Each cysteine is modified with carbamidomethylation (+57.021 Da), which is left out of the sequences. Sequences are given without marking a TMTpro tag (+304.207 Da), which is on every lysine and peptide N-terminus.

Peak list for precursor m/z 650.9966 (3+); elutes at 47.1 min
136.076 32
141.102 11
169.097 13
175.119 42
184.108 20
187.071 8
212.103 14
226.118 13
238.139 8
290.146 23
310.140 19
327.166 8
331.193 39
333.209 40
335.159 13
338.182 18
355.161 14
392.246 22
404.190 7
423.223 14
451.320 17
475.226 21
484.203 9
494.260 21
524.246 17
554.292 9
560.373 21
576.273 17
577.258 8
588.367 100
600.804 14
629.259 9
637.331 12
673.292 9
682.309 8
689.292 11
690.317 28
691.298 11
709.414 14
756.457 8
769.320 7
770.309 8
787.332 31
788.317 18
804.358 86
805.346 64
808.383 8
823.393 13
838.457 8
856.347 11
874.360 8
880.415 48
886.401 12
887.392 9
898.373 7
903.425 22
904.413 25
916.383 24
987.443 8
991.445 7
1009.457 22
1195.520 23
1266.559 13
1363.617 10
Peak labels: y1 = 175.119 | y2 = 338.182 | y4 = 524.246 | y5 = 637.331 | y7 = 823.393 | y8 = 880.415 | y9 = 1009.457 | y11 = 1195.520 | y12 = 1266.559 | y13 = 1363.617 | y13^2 = 682.309 | b1 = 392.246 | b3 = 588.367 | b5 = 756.457 | y9-H2O = 991.445 | a3 = 560.373 | PAG internal = 226.118 | PAGE internal = 355.161 | PAGEE internal = 484.203 | immonium Y = 136.076
Likeliest peptide: SPVPAGEEGGELGEYR, very high, 99%
Mods: only the fixed ones
Matched intensity: 36%
Cleavages seen: 11 of 15
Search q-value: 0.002
Stretches of unproven order: P2-V3, G6-E7, G10-E11, G13-E14

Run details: Species of origin: Mus musculus. Streptavidin bead enrichment of biotinylated proteins, on-bead trypsin digestion, TMTpro labelling, pooling, high-pH reversed-phase fractionation (6 or 12 fractions); nanoLC on Accucore C18 with FAIMS on Orbitrap Exploris 480 or Ascend, HCD MS2. Recorded for this sample: extract: streptavidin-enriched biotinylated proteins; fraction: fraction 1. The proteins had been digested by trypsin. Precursors were fragmented using HCD.